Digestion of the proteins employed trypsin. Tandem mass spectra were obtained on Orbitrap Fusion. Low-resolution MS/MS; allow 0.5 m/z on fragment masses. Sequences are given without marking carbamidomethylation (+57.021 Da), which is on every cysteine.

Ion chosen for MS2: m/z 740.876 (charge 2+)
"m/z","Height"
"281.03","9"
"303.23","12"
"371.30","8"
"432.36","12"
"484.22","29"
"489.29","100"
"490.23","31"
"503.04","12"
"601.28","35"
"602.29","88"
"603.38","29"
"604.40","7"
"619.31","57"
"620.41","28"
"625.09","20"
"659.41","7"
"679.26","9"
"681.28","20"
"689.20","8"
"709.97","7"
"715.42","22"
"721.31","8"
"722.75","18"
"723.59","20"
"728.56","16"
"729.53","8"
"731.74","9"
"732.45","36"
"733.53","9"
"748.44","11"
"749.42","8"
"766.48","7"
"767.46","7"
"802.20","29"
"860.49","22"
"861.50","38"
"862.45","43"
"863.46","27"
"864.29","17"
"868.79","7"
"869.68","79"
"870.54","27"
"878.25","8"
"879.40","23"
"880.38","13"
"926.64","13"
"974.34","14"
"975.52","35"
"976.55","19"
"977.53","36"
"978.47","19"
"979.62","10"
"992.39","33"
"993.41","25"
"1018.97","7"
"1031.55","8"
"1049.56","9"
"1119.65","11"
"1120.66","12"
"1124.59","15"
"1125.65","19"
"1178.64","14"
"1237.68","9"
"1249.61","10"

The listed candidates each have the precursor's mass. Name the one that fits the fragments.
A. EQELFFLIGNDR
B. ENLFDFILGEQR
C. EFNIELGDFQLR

B: ENLFDFILGEQR. The b and y ions that match come to 0 for A, 15 for B and 2 for C.

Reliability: 99%
Annotated peaks: 303.23 is y2, 432.36 is y3, 489.29 is y4, 490.23 is y4 M+1, 601.28 is b5-H2O, 602.29 is y5, 603.38 is y5 M+1, 619.31 is b5, 620.41 is b5 M+1, 715.42 is y6, 731.74 is precursor-H2O 2+, 766.48 is b6, 861.50 is b7-H2O, 862.45 is y7, 863.46 is y7 M+1, 879.40 is b7, 880.38 is b7 M+1, 975.52 is b8-NH3, 976.55 is b8-NH3 M+1, 977.53 is y8, 978.47 is y8 M+1, 992.39 is b8, 993.41 is b8 M+1, 1031.55 is b9-H2O, 1049.56 is b9, 1124.59 is y9, 1178.64 is b10, 1237.68 is y10